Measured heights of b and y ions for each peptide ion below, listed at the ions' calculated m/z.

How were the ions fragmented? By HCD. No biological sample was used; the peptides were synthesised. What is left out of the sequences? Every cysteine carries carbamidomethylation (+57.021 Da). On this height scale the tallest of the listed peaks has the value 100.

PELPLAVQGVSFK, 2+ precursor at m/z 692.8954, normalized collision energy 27
147.11 [1] y1, 227.10 [76] b2, 294.18 [2] y2, 340.19 [64] b3, 381.21 [5] y3, 437.24 [2] b4, 523.31 [19] y10++, 537.30 [5] y5
550.32 [3] b5, 579.85 [23] y11++, 621.36 [5] b6, 665.36 [8] y6, 720.43 [3] b7, 764.43 [10] y7, 835.47 [12] y8, 848.49 [1] b8
948.55 [6] y9, 1004.58 [1] b10, 1045.60 [100] y10, 1158.69 [15] y11, 1287.73 [3] y12

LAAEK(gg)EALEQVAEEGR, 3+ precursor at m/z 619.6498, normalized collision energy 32
175.12 [5] y1, 185.13 [31] b2, 232.14 [16] y2, 256.17 [7] b3, 314.18 [2] b5++, 361.18 [18] y3, 385.21 [3] b4, 490.23 [27] y4
561.26 [100] y5, 599.31 [3] b10++, 627.35 [6] b5, 660.33 [53] y6, 736.87 [4] y12++, 756.39 [11] b6, 788.39 [33] y7, 813.40 [4] b14++
827.43 [16] b7, 917.43 [27] y8, 940.51 [12] b8, 1030.52 [14] y9, 1069.55 [9] b9, 1101.55 [16] y10, 1197.61 [4] b10, 1230.60 [12] y11

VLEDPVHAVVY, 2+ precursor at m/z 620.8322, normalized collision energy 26
182.08 [67] y1, 213.16 [70] b2, 281.15 [51] y2, 342.20 [11] b3, 395.71 [1] b7++, 431.23 [23] b8++, 451.26 [1] y4, 457.23 [12] b4
480.76 [40] b9++, 514.76 [3] y9++, 530.30 [21] b10++, 571.30 [6] y10++, 588.31 [7] y5, 653.35 [2] b6, 784.44 [24] y7, 790.41 [4] b7
861.45 [22] b8, 899.46 [23] y8, 960.51 [100] b9, 1028.50 [71] y9, 1059.58 [61] b10, 1141.59 [11] y10

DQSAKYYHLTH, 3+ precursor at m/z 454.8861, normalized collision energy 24
129.07 [2] y2++, 156.08 [20] y1, 244.09 [29] b2, 254.14 [8] y4++, 257.12 [9] y2, 331.12 [3] b3, 335.67 [2] y5++, 370.21 [11] y3
417.20 [9] y6++, 481.25 [12] y7++, 497.22 [5] b8++, 507.27 [11] y4, 516.77 [16] y8++, 553.77 [1] b9++, 560.28 [100] y9++, 604.29 [2] b10++
624.31 [1] y10++, 670.33 [5] y5, 693.32 [3] b6, 833.39 [7] y6, 856.38 [2] b7

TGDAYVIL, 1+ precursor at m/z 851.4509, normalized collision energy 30
159.08 [5] b2, 245.19 [15] y2, 274.10 [42] b3, 345.14 [67] b4, 508.20 [100] b5, 607.27 [76] b6, 720.36 [8] b7